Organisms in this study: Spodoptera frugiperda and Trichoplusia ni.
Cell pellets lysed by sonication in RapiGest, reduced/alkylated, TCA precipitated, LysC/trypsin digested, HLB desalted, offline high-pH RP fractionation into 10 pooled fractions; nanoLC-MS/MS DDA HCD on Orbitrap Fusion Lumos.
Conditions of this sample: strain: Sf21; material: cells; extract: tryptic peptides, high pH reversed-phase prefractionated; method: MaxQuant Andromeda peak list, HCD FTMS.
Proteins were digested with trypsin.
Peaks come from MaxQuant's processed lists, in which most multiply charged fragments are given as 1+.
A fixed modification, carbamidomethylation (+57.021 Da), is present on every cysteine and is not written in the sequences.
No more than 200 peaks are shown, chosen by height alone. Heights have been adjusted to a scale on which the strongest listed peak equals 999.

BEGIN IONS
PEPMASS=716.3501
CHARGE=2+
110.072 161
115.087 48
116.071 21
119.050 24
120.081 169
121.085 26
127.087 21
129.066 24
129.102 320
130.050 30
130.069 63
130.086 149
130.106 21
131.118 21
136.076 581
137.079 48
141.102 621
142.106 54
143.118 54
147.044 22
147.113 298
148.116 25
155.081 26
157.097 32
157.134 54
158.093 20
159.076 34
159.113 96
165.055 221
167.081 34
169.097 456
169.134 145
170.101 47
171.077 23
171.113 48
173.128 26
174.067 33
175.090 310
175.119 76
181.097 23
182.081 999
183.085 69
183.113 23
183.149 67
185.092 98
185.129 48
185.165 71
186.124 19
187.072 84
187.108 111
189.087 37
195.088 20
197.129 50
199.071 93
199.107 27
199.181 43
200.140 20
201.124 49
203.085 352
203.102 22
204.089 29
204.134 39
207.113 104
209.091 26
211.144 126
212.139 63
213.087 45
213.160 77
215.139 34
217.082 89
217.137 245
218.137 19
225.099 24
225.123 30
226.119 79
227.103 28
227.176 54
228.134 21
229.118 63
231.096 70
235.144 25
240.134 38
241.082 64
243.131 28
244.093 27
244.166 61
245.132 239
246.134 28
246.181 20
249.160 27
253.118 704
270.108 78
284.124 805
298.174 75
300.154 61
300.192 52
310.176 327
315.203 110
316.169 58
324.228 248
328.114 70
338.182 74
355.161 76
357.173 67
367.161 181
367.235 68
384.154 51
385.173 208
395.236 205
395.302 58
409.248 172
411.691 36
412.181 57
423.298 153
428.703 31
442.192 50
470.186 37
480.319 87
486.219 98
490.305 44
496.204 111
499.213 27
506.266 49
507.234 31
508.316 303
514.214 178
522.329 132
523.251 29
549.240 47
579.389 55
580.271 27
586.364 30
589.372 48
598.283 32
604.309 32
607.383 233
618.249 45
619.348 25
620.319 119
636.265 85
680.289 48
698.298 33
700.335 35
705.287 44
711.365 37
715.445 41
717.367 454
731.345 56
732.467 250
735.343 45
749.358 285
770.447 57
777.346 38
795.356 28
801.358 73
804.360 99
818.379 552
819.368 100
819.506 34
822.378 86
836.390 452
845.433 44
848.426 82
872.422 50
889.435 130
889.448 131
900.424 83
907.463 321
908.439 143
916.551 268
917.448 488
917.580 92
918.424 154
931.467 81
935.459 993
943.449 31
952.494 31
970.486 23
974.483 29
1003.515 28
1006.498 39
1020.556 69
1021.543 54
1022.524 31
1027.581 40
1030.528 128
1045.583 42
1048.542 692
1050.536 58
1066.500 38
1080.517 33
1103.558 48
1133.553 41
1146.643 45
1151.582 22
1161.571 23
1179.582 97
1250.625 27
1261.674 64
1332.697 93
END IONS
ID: LSHGPQESVLMAY
P(correct): 99%
Modified residues: none
Elemental formula: C63H98N16O20S
Theoretical neutral mass: 1430.6864 Da
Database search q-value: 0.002
Protein match: 26S proteasome non-ATPase regulatory subunit 1 (LOC118267453, A0A2H1W0Q6)
Taxon: Spodoptera frugiperda
Neutral mass: 1430.686 Da
Fragment ions: 182.08 = y1+; 253.12 = y2+; 201.12 = b2+; 338.18 = b3+; 620.32 = b6+; 749.36 = b7+; 836.39 = b8+; 935.46 = b9+; 1048.54 = b10+; 1179.58 = b11+; 1250.63 = b12+; 183.11 = b2-H2O+; 731.35 = b7-H2O+; 818.38 = b8-H2O+; 819.37 = b8-NH3+; 917.45 = b9-H2O+; 918.42 = b9-NH3+; 1030.53 = b10-H2O+; 1161.57 = b11-H2O+; 173.13 = a2+; 907.46 = a9+; 1151.58 = a11+; 300.19 = internal-SVL; 316.17 = internal-LMA; 355.16 = internal-PQE; 412.18 = internal-GPQE; 442.19 = internal-PQES; 110.07 = imm(H); 136.08 = imm(Y); 137.08 = imm(Y) M+1; 183.09 = y1+ M+1